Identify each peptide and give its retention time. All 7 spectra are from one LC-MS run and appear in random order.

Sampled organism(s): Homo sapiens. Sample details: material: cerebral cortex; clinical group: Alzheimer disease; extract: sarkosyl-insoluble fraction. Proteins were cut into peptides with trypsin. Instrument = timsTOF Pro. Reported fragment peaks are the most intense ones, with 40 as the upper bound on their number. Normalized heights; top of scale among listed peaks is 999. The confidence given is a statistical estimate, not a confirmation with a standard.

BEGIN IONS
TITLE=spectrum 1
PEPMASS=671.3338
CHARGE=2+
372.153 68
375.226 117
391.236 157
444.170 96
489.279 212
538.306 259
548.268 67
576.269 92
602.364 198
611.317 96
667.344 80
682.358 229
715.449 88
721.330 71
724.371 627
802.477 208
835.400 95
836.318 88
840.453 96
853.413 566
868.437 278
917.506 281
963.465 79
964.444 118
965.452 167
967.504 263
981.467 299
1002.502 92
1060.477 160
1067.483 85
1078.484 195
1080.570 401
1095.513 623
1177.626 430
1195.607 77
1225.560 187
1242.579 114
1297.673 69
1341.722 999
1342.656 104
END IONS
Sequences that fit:
1) VFNQEGEFMLK, probability 0.99
Peaks accounted for: y6 724.37; y9 1095.51; y7 853.41; y8 981.47; y4 538.31; y9-NH3 1078.48; y10-NH3 1225.56; y3 391.24; y8-NH3 964.44; y10 1242.58; QEGE internal 444.17; y7-H2O 835.40; y5 667.34; y8-H2O 963.47; NQE internal 372.15
Elution time: 58.1 minutes

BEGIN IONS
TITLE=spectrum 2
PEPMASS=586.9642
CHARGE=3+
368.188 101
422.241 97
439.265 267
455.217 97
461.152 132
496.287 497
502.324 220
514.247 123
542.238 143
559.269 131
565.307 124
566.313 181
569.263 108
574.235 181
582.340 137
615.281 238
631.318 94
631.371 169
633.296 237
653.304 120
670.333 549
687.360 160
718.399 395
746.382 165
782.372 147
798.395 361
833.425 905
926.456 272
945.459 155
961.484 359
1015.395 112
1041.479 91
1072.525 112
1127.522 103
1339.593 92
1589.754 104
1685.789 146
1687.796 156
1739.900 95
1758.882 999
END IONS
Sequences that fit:
1) KPNVGC(pam)QQDSEELLK, probability 0.99
Peaks accounted for: y7 833.43; b6 670.33; b5 496.29; y6 718.40; b7 798.40; y8 961.48; b8 926.46; b4 439.27; y4 502.32; y5 631.37; PNVGC(pam) internal 542.24; DSEE internal 461.15; b6-NH3 653.30; y9-NH3 1072.53; b4-NH3 422.24; b8-NH3++ 455.22; b9 1041.48
Elution time: 30.6 minutes

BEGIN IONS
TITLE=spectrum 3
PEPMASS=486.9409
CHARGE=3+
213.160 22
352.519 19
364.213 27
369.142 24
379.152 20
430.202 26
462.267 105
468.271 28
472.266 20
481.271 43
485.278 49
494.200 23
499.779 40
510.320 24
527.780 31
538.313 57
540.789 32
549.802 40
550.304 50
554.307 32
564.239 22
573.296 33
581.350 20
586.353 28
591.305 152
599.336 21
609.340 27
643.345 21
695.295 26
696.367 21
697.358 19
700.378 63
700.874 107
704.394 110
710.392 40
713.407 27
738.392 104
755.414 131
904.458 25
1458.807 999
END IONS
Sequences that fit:
1) RRLEAELETVSR, probability 0.99
Peaks accounted for: precursor 1458.81; y5 591.31; b6 755.41; y6 704.39; y4 462.27; b6-NH3 738.39; b4-NH3 538.31; b9++ isotope 550.30; precursor-NH3+++ 481.27; b9++ 549.80; y5-H2O 573.30; b9-H2O++ 540.79; b5-NH3 609.34; y8 904.46; b10++ 599.34; y11-NH3++ 643.35
Elution time: 27.2 minutes

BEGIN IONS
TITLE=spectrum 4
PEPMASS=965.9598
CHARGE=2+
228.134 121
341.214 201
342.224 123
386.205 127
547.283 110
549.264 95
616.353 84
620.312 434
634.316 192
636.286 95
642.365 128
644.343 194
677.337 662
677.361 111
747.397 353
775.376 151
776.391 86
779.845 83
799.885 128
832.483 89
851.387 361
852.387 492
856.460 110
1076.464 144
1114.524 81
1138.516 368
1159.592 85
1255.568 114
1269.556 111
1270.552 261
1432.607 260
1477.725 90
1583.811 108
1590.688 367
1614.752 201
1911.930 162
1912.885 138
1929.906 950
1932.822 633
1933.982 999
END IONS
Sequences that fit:
1) NLIGTYMC(pam)IC(pam)GPGYQR, probability 0.99
Peaks accounted for: y6 677.34; y14++ 852.39; y5 620.31; y9 1138.52; y13 1590.69; y7 851.39; y11 1432.61; b3 341.21; b6-H2O 644.34; b7-H2O 775.38; b2 228.13; y10 1269.56
Elution time: 72.8 minutes

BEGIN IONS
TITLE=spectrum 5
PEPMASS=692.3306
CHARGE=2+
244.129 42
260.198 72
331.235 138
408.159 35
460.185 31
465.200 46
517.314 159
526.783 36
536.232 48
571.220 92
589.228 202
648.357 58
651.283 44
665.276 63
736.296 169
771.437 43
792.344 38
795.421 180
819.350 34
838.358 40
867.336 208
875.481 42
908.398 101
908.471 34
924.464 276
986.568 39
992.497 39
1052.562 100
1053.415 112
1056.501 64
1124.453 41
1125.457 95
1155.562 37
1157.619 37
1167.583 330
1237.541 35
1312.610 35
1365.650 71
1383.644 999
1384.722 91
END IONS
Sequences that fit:
1) (ac)-C(pam)DKEFMWALK, probability 0.99
Peaks accounted for: precursor 1383.64; y9 1167.58; y7 924.46; b6 867.34; b4 589.23; y6 795.42; b5 736.30; y4 517.31; y3 331.24; b7 1053.42; y8 1052.56; b4-H2O 571.22; y2 260.20; y5 648.36; FMWA internal 536.23; DK internal 244.13; b8 1124.45; y8++ 526.78; EFM internal 408.16; b9 1237.54; b3 460.19
Elution time: 72.7 minutes

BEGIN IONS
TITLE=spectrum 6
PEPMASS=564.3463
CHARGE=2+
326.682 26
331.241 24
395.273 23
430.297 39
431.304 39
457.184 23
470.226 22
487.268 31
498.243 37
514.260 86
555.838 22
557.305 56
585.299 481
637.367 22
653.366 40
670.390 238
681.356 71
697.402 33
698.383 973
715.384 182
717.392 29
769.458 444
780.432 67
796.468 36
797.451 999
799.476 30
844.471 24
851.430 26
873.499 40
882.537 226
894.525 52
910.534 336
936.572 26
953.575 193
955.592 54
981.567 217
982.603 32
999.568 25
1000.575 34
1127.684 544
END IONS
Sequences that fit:
1) RVEEALVLAK, probability 0.99
Peaks accounted for: b7 797.45; b6 698.38; precursor 1127.68; b5 585.30; a7 769.46; b8 910.53; a6 670.39; a8 882.54; b9 981.57; y9-H2O 953.58; b4 514.26; b6-NH3 681.36; b7-NH3 780.43; a5 557.31; y4 430.30
Elution time: 32.4 minutes

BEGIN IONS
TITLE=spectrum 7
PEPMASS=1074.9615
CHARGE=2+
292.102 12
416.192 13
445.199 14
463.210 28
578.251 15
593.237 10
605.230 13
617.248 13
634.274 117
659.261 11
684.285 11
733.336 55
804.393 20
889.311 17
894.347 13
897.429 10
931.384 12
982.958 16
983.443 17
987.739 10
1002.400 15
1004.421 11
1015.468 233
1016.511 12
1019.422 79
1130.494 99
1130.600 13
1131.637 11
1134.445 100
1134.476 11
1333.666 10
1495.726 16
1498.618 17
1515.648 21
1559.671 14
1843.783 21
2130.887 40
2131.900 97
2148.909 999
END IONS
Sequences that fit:
1) LC(pam)QC(pam)SDNIDPNAVGNC(pam)NR, probability 0.99
Peaks accounted for: precursor 2148.91; y9 1015.47; y5 634.27; b9 1134.45; y10 1130.49; b8 1019.42; y6 733.34; y3 463.21; y16-H2O 1843.78; b13 1515.65; b7-NH3 889.31; b13-NH3 1498.62; b8-NH3 1002.40; y14 1559.67; y5-NH3 617.25; b3 416.19; y16++ 931.38; b5-H2O 659.26
Elution time: 38.3 minutes